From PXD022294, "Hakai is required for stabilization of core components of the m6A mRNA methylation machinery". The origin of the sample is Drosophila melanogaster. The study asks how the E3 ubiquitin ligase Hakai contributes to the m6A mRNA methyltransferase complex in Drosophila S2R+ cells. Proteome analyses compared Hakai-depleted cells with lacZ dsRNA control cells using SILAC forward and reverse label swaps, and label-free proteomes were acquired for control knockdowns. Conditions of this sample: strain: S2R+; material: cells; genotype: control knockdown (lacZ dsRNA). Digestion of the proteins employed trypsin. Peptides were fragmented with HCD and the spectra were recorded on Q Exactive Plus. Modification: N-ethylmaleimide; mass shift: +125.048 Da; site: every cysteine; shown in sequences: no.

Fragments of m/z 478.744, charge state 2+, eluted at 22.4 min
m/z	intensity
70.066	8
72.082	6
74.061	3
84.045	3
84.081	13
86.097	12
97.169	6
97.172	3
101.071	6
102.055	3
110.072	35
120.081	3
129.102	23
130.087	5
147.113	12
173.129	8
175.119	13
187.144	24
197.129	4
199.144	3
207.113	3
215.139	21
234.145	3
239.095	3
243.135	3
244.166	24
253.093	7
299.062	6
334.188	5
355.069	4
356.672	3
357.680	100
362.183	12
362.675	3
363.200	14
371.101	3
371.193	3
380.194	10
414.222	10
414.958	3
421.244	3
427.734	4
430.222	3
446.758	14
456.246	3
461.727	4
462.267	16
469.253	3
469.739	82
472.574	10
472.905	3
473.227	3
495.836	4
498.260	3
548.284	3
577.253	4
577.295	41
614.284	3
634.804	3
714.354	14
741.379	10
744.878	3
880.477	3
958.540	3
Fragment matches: 175.119 y1, 363.200 y3, 462.267 y4, 577.295 y5, 714.354 y6, 357.680 y6(2+), 414.222 y7(2+), 243.135 b2, 380.194 b3, 362.183 b3-H2O, 102.055 a1, 215.139 a2, 469.739 precursor-H2O(2+), 253.093 internal HD, 72.082 imm(V), 74.061 imm(T), 84.045 imm(E-H2O), 86.097 imm(L/I), 110.072 imm(H)
ID: ELHDVTSR (confidence 99%)
Molecular formula: C39H65N13O15; Intensity explained: 60%; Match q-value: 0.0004